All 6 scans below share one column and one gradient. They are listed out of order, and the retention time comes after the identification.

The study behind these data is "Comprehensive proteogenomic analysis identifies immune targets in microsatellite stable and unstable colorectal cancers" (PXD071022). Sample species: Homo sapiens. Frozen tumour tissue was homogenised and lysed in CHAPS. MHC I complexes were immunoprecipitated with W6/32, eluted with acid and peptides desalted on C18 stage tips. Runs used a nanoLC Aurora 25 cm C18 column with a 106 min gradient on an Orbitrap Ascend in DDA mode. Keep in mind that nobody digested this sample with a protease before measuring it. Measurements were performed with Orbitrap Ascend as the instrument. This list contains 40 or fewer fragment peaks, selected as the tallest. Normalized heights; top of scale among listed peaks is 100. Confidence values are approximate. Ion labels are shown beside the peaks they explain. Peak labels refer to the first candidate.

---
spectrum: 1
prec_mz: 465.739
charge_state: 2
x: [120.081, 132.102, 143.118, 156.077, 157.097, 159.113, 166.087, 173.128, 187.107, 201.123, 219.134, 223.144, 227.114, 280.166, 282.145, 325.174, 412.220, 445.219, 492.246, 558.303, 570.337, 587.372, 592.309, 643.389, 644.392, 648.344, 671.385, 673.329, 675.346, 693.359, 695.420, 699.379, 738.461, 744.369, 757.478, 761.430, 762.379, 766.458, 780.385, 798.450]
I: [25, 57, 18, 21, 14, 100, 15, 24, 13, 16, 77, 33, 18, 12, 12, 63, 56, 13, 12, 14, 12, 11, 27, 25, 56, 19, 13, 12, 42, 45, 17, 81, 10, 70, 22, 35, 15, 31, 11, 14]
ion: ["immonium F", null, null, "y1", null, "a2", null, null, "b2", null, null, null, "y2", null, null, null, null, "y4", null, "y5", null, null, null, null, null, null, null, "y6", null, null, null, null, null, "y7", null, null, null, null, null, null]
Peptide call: SVADLAFAH (0.99)
Probable co-eluting peptide: GIIRPGTAF, 2+, precursor 466.27. Ions: 166.087 = y1, 492.246 = y5, 648.344 = y6, 695.420 = b7, 761.430 = y7, 766.458 = b8
Elution time: 67.4 minutes

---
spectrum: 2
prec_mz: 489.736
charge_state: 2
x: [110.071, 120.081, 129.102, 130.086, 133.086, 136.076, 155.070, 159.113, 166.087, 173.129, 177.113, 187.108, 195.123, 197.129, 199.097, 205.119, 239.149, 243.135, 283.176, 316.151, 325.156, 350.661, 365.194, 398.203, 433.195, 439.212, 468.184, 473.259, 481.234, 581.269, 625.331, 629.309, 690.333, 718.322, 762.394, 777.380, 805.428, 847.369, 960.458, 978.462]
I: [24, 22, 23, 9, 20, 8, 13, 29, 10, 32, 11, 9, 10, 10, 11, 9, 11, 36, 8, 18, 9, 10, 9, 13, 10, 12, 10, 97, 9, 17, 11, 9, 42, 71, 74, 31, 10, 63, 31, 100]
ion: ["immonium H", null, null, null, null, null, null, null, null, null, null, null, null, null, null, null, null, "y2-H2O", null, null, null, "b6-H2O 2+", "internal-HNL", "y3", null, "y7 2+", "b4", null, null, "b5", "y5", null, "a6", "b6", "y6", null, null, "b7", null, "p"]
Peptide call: TDHNLHEL (0.99)
Elution time: 36.4 minutes

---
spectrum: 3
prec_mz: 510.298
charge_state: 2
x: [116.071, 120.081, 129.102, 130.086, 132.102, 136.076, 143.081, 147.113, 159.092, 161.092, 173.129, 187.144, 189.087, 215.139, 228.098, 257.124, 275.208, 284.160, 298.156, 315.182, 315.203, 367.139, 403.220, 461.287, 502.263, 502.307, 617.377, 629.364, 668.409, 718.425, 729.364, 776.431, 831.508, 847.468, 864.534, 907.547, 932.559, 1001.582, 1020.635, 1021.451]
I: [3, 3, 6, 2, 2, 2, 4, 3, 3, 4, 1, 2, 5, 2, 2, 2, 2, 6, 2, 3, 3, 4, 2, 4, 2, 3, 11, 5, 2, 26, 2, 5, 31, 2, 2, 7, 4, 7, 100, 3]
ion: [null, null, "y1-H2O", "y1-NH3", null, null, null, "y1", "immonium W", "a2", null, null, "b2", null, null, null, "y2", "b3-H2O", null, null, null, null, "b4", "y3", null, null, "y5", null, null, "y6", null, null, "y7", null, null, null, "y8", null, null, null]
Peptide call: STLTGVWKK (0.99)
Elution time: 46.5 minutes

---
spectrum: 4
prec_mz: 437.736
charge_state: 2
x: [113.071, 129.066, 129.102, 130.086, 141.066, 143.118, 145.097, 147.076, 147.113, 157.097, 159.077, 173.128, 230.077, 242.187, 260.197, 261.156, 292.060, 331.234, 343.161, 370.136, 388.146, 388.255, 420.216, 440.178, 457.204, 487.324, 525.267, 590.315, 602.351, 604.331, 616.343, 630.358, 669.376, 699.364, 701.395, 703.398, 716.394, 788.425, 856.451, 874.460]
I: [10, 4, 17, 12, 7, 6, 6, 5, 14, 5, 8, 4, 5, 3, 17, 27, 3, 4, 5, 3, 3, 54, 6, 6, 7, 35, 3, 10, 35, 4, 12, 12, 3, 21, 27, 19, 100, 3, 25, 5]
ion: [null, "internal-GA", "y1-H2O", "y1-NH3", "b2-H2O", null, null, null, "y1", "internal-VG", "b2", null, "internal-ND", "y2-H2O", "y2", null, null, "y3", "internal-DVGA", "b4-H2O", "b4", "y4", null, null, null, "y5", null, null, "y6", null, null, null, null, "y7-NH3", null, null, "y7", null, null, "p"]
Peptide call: GTNDVGALK (0.99)
Elution time: 25.4 minutes

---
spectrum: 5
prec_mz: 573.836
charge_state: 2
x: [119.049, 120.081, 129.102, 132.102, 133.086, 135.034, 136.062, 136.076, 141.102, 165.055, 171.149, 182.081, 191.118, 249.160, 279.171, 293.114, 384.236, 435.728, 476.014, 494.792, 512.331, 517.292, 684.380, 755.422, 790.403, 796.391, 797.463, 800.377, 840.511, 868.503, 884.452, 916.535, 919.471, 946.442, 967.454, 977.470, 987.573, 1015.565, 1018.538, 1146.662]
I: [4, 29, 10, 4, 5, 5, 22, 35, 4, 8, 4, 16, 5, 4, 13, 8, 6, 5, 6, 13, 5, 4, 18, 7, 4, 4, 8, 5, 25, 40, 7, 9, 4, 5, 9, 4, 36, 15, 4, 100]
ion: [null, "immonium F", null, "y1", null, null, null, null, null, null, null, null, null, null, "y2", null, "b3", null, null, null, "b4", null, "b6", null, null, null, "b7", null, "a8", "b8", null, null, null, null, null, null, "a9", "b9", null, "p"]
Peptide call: RQVKGDLAFL (0.99)
Elution time: 73.3 minutes

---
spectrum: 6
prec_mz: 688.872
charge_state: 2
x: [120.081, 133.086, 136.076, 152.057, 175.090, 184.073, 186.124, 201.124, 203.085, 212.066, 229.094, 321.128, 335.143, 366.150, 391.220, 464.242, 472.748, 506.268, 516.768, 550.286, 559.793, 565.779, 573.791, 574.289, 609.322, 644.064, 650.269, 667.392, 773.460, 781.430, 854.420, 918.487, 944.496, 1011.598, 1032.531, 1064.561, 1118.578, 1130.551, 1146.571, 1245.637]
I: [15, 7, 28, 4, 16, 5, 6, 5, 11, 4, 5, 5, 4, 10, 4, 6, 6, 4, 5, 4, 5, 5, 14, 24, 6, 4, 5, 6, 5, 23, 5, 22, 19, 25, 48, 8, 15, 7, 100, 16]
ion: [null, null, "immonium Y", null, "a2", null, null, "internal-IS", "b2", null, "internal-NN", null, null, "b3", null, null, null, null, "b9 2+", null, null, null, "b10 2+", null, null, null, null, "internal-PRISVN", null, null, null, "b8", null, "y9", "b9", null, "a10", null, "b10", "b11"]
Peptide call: MAYPRISVNNVL (0.99)
Elution time: 95.3 minutes